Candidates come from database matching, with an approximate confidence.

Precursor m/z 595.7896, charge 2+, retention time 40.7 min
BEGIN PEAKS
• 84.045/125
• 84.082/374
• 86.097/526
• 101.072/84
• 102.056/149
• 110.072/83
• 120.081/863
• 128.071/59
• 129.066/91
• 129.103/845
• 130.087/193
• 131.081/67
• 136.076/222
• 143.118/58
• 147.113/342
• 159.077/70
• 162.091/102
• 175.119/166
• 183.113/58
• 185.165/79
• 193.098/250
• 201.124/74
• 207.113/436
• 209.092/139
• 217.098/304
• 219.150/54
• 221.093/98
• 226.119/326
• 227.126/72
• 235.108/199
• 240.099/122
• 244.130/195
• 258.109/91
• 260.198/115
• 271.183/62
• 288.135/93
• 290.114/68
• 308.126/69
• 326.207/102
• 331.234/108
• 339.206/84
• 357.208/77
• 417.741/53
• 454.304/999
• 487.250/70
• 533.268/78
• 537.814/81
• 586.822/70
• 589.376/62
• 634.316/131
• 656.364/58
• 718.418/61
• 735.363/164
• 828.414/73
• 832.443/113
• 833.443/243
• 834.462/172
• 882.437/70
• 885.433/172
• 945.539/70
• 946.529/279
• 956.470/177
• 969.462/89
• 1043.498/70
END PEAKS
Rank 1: FSAGGDSDPPLK (very strong, 99%)
Chemical formula: C52H79N13O19
Explained intensity: 56%
Bonds covered: 8 of 11
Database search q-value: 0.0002
Source protein: Zinc finger CCCH domain-containing protein 11A (ZC3H11A, O75152)
Position in protein: 289-300
Organism: Homo sapiens
Ions assigned: imm(K-NH3) at 84.082 | imm(L/I) at 86.097 | internal AG-CO at 101.072 | imm(F) at 120.081 | internal AG at 129.066 | y1-H2O at 129.103 | y1-NH3 at 130.087 | internal SA-CO at 131.081 | y1 at 147.113 | internal SA at 159.077 | a2 at 207.113 | b2-H2O at 217.098 | b2 at 235.108 | y2 at 260.198 | b3-H2O at 288.135 | y4 at 454.304 | y6 at 656.364 | y8 at 828.414 | y9 at 885.433 | y10 at 956.470 | y11 at 1043.498

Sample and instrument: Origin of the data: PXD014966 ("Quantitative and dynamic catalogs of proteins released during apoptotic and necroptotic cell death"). This one is from Homo sapiens. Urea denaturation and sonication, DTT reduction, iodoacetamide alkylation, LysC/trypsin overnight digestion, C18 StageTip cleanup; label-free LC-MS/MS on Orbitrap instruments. The sample: time: 7 h; method: label-free. Digestion of the proteins employed trypsin. Precursor fragmentation: HCD.